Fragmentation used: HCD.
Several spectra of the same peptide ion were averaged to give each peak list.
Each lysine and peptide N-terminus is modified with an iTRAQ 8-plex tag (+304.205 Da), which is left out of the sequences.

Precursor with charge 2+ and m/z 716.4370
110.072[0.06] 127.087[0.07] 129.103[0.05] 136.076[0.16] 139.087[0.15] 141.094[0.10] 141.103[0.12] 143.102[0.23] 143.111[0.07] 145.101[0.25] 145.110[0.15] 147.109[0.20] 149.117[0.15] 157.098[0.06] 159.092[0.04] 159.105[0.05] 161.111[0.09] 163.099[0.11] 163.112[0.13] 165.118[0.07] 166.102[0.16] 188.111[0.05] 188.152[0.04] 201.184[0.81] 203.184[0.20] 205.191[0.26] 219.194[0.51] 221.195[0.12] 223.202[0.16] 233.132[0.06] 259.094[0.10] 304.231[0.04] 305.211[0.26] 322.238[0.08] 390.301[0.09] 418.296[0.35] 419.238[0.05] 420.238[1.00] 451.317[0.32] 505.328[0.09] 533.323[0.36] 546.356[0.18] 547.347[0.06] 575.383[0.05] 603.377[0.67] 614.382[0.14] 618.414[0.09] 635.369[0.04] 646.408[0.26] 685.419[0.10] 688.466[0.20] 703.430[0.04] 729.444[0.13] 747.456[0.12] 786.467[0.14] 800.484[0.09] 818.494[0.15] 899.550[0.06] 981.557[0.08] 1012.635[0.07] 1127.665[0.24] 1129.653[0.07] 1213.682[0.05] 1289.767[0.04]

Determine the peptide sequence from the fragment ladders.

A neutral mass of 1430.859 Da follows from the precursor at m/z 716.4370 with charge 2+.

y series, C-terminal residue first, counted from water plus a proton (19.018):
y1 451.317: +432.299 = K(+304.21)
y2 614.382: +163.065 = Y
y3 685.419: +71.037 = A
y4 786.467: +101.048 = T
y5 899.550: +113.083 = L/I
y6 1012.635: +113.085 = L/I
Spacing between the final y ion and MH+: 419.23 = D with the terminal +304.21

Reading the b ions from the N-terminus, with a proton (1.007) as the start:
b1 420.238: +419.231 = D with the terminal +304.21
b2 533.323: +113.085 = L/I
b3 646.408: +113.085 = L/I
b4 747.456: +101.048 = T
b5 818.494: +71.038 = A
b6 981.557: +163.063 = Y
Last b -> MH+ - H2O (whole peptide): 432.30 = K(+304.21)

It matches DLLTAYK, which is 1430.859 Da by calculation. Telling L from I takes more than these masses.

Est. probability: 99%
Interpreted peaks:
136.076 → immonium Y
305.211 → whole tag
420.238 → b1
451.317 → y1
505.328 → a2
533.323 → b2
614.382 → y2
618.414 → a3
646.408 → b3
685.419 → y3
729.444 → b4-18
747.456 → b4
786.467 → y4
800.484 → b5-18
818.494 → b5
899.550 → y5
981.557 → b6
1012.635 → y6